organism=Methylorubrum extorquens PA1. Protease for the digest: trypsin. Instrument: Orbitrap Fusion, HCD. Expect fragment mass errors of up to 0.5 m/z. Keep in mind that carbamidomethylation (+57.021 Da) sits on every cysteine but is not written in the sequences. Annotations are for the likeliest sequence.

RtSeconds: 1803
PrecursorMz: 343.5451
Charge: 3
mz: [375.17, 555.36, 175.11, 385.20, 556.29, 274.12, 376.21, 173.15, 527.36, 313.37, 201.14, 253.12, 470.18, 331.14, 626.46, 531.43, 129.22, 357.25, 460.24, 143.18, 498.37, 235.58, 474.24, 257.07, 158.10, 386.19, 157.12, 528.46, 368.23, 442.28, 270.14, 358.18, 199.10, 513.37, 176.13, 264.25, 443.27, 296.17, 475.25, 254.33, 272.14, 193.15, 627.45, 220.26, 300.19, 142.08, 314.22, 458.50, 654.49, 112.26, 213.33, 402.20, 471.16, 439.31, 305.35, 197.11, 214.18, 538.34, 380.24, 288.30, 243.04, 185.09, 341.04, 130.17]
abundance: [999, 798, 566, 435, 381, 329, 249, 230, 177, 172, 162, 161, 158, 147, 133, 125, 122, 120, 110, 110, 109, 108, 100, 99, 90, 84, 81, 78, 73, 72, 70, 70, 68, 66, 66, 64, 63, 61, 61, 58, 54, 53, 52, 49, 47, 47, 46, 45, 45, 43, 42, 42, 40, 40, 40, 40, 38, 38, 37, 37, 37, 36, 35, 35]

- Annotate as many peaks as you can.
  175.11,y1
274.12,y2
375.17,y3
474.24,y4
531.43,y5
380.24,y7++
270.14,b2
385.20,b3
498.37,b4
555.36,b5
654.49,b6
157.12,y1-H2O
158.10,y1-NH3
253.12,b2-NH3
257.07,y2-NH3 or y5-H2O++
357.25,a3 or y3-H2O
376.21,y3 13C
386.19,b3 13C
556.29,b5 13C

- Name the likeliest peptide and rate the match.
  LRDLGVTVR
Certainty: high, 99%